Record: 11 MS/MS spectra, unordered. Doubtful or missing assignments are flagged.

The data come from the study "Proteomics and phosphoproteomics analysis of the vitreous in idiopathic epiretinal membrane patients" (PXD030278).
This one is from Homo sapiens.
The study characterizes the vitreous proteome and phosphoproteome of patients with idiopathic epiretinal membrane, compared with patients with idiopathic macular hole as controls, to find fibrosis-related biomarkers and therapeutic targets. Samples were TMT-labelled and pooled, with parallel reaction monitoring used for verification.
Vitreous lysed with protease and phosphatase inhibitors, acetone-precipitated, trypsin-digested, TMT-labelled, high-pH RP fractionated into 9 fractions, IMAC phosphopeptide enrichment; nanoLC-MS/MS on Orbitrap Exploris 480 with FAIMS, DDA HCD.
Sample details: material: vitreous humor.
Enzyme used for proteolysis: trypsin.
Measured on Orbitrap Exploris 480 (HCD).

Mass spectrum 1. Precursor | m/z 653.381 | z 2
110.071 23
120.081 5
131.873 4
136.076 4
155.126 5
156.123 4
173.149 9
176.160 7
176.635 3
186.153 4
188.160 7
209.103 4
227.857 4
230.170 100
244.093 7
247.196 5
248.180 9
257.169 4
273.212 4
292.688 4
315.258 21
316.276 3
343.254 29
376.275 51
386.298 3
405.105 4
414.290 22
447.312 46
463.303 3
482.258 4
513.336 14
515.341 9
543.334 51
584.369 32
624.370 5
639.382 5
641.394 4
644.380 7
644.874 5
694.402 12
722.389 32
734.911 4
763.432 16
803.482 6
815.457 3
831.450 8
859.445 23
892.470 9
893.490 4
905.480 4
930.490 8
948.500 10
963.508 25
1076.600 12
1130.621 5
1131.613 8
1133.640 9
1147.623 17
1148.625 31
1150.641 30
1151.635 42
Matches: unidentified

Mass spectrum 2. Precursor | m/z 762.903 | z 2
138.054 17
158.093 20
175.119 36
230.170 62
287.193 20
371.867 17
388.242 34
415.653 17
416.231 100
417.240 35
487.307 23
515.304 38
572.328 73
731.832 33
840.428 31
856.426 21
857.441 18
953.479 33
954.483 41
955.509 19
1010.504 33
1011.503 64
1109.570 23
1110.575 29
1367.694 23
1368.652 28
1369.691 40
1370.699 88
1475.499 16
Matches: {"(+229.16)-GEVGPP(+15.99)GPAGSAGAR": "speculative"}
Assignments:
m/z 416.231: b2
m/z 572.328: b4
m/z 230.170: tag ion
m/z 515.304: b3
m/z 175.119: y1
m/z 388.242: a2
m/z 953.479: y11
m/z 1010.504: y12
m/z 1110.575: y13 iso1
m/z 1109.570: y13
m/z 487.307: a3
m/z 856.426: y10
m/z 287.193: b1
m/z 158.093: y1-NH3

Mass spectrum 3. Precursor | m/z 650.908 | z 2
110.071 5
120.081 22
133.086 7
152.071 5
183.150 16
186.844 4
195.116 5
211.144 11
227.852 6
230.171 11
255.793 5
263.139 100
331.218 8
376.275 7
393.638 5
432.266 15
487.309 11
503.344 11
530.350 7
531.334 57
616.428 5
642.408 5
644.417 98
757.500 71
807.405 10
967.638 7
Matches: {"(+229.16)-TTVILPLAPF": "firm"}
Monoisotopic mass: 1299.8005 Da
Matched intensity: 83%
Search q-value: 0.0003
Assignments:
m/z 263.139: y2
m/z 644.417: b4
m/z 757.500: b5
m/z 531.334: b3
m/z 120.081: immonium F
m/z 183.150: int(LP-CO)
m/z 432.266: b2
m/z 230.171: tag ion
m/z 211.144: int(LP)
m/z 503.344: a3
m/z 331.218: b1
m/z 967.638: b7

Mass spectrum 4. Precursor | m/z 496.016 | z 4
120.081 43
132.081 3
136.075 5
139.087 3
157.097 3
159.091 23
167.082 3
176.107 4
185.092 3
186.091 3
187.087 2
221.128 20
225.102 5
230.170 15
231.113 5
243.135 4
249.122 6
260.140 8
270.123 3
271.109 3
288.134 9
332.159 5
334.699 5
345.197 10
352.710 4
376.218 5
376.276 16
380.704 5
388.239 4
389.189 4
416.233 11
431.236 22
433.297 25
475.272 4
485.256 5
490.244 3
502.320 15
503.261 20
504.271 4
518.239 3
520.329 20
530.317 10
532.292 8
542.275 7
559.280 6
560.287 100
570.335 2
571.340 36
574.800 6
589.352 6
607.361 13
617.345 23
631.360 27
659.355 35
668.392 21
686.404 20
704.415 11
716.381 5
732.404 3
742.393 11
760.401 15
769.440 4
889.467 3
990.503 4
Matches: unassigned

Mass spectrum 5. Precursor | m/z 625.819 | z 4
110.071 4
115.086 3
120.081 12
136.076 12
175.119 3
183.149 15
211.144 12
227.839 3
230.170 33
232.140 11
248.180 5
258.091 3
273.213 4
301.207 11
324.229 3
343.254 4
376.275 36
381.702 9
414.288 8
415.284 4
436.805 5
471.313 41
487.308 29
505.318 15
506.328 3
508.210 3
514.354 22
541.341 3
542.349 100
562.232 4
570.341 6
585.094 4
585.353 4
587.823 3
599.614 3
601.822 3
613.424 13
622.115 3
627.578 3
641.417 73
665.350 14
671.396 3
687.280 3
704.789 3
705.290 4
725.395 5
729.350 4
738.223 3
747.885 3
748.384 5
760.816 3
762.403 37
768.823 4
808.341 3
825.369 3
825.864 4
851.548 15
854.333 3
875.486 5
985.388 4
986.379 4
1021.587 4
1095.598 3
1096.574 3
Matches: {"(+229.16)-AIGAVPLIQGEYMIPC(+57.02)EK(+229.16) and an iron(III) ion in place of three protons (+52.911 Da), position not fixed by the fragments": "good"}
Assignments:
m/z 542.349: b4
m/z 641.417: b5
m/z 471.313: b3
m/z 762.403: y4
m/z 376.275: y1
m/z 230.170: tag ion
m/z 487.308: y2-H2O
m/z 514.354: a4
m/z 505.318: y2
m/z 183.149: int(PL-CO)
m/z 851.548: b7
m/z 665.350: y3
m/z 613.424: a5
m/z 136.076: immonium Y
m/z 211.144: int(PL)
m/z 301.207: b1
m/z 381.702: y4(2+)
m/z 414.288: b2
m/z 875.486: y5
m/z 705.290: y9(2+) iso1
m/z 273.213: a1
m/z 768.823: y10(2+)
m/z 258.091: int(PC(+57.02))
m/z 324.229: int(PLI)
m/z 704.789: y9(2+)

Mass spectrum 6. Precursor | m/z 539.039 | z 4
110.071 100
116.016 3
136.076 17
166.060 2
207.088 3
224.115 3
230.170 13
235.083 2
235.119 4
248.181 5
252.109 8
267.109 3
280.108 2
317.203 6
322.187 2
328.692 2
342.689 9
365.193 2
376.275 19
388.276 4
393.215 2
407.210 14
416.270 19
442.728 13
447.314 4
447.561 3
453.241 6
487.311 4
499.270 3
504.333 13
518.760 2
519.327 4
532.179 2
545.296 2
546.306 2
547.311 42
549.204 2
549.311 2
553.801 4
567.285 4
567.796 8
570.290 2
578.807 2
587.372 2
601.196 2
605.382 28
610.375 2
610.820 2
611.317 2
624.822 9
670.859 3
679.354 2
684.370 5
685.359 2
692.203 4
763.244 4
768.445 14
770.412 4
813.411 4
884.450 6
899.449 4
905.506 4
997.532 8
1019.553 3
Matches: {"(+229.16)-SVMHEALHNHYTQK(+229.16)": "firm"}
Monoisotopic mass: 2152.1253 Da
Matched intensity: 81%
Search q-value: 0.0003
Assignments:
m/z 110.071: immonium H
m/z 547.311: b3
m/z 605.382: y3
m/z 416.270: b2
m/z 376.275: y1
m/z 136.076: immonium Y
m/z 768.445: y4
m/z 407.210: b5(2+)
m/z 504.333: y2
m/z 230.170: tag ion
m/z 442.728: b6(2+)
m/z 342.689: b4(2+)
m/z 624.822: b9(2+)
m/z 997.532: b7
m/z 252.109: int(HN)
m/z 567.796: b8(2+)
m/z 884.450: b6
m/z 317.203: b1
m/z 684.370: b4
m/z 813.411: b5
m/z 905.506: y5
m/z 388.276: a2
m/z 487.311: y2-NH3
m/z 499.270: b7(2+)
m/z 224.115: int(HN-CO)
m/z 267.109: int(HE)
m/z 1019.553: y6
m/z 578.807: y7(2+)
m/z 322.187: int(ALH)
m/z 570.290: y7-NH3(2+)
m/z 587.372: y3-H2O
m/z 365.193: int(LHN)

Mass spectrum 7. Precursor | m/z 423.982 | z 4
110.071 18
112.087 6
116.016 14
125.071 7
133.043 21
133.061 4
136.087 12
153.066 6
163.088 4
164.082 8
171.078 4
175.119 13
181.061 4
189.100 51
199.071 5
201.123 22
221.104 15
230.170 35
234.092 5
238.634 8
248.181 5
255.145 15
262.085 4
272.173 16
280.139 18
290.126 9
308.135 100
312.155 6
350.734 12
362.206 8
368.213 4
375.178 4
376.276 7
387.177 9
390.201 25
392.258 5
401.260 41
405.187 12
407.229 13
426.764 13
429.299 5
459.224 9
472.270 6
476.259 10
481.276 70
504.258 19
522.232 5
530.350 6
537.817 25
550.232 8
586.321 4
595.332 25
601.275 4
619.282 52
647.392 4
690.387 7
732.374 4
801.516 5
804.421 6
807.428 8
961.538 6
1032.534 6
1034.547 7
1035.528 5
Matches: none found

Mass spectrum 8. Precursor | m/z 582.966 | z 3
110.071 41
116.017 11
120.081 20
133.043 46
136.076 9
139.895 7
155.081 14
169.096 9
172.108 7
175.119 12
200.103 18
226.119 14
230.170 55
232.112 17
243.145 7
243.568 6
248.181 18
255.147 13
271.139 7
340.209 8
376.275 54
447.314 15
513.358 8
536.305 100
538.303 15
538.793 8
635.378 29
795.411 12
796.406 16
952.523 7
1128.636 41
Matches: {"AGAAAGGPGVSGVC(+57.02)VC(+57.02)K(+229.16)": "good"}
Monoisotopic mass: 1745.8756 Da
Matched intensity: 54%
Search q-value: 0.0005
Assignments:
m/z 536.305: y2
m/z 230.170: tag ion
m/z 376.275: y1
m/z 133.043: immonium C(cam)
m/z 635.378: y3
m/z 200.103: b3
m/z 796.406: b11
m/z 795.411: y4
m/z 243.145: a4
m/z 271.139: b4
m/z 172.108: a3

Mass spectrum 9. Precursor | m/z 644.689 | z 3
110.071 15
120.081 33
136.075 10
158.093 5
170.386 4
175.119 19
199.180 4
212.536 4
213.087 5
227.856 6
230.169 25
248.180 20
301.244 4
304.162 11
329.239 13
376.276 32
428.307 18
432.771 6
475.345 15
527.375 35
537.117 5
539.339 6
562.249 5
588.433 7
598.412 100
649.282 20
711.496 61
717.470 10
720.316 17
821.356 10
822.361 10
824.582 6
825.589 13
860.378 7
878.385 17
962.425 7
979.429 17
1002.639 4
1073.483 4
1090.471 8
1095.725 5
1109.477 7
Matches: {"(+229.16)-VVVALLETGTASEEER": "firm"}
Monoisotopic mass: 1931.0414 Da
Matched intensity: 63%
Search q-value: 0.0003
Assignments:
m/z 598.412: b4
m/z 711.496: b5
m/z 527.375: b3
m/z 230.169: tag ion
m/z 649.282: y5
m/z 175.119: y1
m/z 428.307: b2
m/z 979.429: y9
m/z 878.385: y8
m/z 720.316: y6
m/z 329.239: b1
m/z 304.162: y2
m/z 821.356: y7
m/z 1090.471: y10-H2O
m/z 860.378: y8-H2O
m/z 824.582: b6
m/z 562.249: y4
m/z 158.093: y1-NH3
m/z 301.244: a1

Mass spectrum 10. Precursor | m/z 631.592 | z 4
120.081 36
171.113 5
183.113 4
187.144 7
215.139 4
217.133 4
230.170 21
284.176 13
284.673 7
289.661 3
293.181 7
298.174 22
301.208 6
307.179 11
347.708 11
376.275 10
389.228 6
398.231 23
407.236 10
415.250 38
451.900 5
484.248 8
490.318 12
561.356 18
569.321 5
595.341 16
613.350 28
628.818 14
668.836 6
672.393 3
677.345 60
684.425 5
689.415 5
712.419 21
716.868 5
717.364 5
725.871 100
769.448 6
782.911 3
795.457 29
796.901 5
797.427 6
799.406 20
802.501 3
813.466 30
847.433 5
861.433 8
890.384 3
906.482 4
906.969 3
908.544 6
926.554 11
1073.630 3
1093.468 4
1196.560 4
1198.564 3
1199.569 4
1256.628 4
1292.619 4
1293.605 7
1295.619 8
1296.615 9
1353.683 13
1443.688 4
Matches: {"(+229.16)-ANPTVTLFPPSSEELQANK(+229.16), carrying a sodium ion in place of a proton (+21.982 Da) at an undetermined site": "good"}
Assignments:
m/z 725.871: y11(2+)
m/z 677.345: y10(2+)
m/z 415.250: b2
m/z 120.081: immonium F
m/z 813.466: b6
m/z 795.457: b6-H2O
m/z 613.350: b4
m/z 298.174: int(PTV)
m/z 712.419: b5
m/z 230.170: tag ion
m/z 799.406: y12(2+)
m/z 561.356: y3
m/z 595.341: b4-H2O
m/z 628.818: y9(2+)
m/z 1353.683: y10
m/z 490.318: y2
m/z 926.554: b7
m/z 376.275: y1
m/z 187.144: int(TL-CO)
m/z 668.836: y10-NH3(2+)
m/z 908.544: b7-H2O
m/z 301.208: b1
m/z 684.425: a5
m/z 847.433: y13-NH3(2+)
m/z 689.415: y4
m/z 717.364: y11-NH3(2+)
m/z 716.868: y11-H2O(2+)
m/z 215.139: int(TL)
m/z 1256.628: y9
m/z 672.393: y4-NH3
m/z 802.501: y5

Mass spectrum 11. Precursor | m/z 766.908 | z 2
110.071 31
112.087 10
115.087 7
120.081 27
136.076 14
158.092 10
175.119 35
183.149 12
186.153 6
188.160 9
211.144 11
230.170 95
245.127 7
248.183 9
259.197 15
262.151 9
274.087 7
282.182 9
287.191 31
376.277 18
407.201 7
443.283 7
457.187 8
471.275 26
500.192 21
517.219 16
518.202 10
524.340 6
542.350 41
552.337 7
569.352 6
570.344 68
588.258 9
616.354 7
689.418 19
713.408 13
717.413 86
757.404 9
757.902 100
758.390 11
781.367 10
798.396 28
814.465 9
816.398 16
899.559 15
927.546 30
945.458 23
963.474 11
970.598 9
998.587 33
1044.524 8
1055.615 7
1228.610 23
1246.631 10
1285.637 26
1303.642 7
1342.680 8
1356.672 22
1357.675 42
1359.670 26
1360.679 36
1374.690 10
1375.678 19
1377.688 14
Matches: {"(+229.16)-GPSVFPLAP(+15.99)C(+57.02)SR": "good"}
Monoisotopic mass: 1531.8020 Da
Matched intensity: 69%
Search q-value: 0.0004
Assignments:
m/z 757.902: precursor-H2O(2+)
m/z 230.170: tag ion
m/z 717.413: b5
m/z 570.344: b4
m/z 542.350: a4
m/z 175.119: y1
m/z 998.587: b8
m/z 287.191: b1
m/z 927.546: b7
m/z 798.396: y7-H2O
m/z 120.081: immonium F
m/z 471.275: b3
m/z 945.458: y8-H2O
m/z 1228.610: y11-H2O
m/z 689.418: a5
m/z 816.398: y7
m/z 517.219: y4-H2O
m/z 899.559: a7
m/z 259.197: a1
m/z 183.149: int(PL-CO)
m/z 758.390: precursor-NH3(2+)
m/z 963.474: y8
m/z 211.144: int(PL)
m/z 1246.631: y11
m/z 518.202: y4-NH3
m/z 112.087: immonium R-NH3
m/z 158.092: y1-NH3
m/z 262.151: y2
m/z 588.258: y5-H2O
m/z 282.182: int(PLA)
m/z 970.598: a8
m/z 814.465: b6
m/z 1044.524: y9-H2O
m/z 443.283: a3
m/z 552.337: b4-H2O
m/z 245.127: y2-NH3
m/z 274.087: int(P(+15.99)C(+57.02))